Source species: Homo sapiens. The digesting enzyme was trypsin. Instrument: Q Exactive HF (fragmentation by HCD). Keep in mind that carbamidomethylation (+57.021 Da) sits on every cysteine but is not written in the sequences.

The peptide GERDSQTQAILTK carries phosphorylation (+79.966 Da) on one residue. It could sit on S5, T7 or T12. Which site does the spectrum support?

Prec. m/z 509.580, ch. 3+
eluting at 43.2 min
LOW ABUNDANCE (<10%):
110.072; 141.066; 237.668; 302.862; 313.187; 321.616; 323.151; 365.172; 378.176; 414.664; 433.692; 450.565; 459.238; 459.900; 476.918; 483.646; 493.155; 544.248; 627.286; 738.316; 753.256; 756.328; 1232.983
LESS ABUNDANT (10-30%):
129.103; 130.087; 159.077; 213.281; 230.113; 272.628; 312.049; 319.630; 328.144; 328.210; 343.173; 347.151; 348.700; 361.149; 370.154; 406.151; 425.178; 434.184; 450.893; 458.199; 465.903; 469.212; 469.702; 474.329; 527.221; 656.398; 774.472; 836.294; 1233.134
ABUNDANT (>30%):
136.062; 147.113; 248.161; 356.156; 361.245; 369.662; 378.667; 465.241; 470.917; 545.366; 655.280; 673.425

When tested against b6+ at 753.256 and y7+ at 774.472, the placement at S5 holds and the placement at T7 does not. It is S5, and not T12, that fits y2+ at 248.161, y3+ at 361.245 and y5+ at 545.366. Result: site S5, GERDS(ph)QTQAILTK.

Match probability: 0.99
Annotated peaks: 545.366 is y5+ | 361.245 is y3+ | 248.161 is y2+ | 655.280 is b6-H3PO4+ | 147.113 is y1+ | 673.425 is y6+ | 378.667 is b7-H3PO4++ | 474.329 is y4+ | 656.398 is y6-NH3+ | 129.103 is y1-H2O+ | 527.221 is b5-H3PO4+ | 328.210 is y6-H2O++ | 836.294 is b7-H2O+ | 343.173 is b3+ | 230.113 is internal QT | 130.087 is y1-NH3+ | 159.077 is a2+ | 774.472 is y7+ | 328.144 is b6-H3PO4++ | 458.199 is b4+ | 753.256 is b6+ | 237.668 is y4++ | 756.328 is b7-H3PO4+ | 476.918 is prec-H3PO4+++ | 313.187 is internal QAI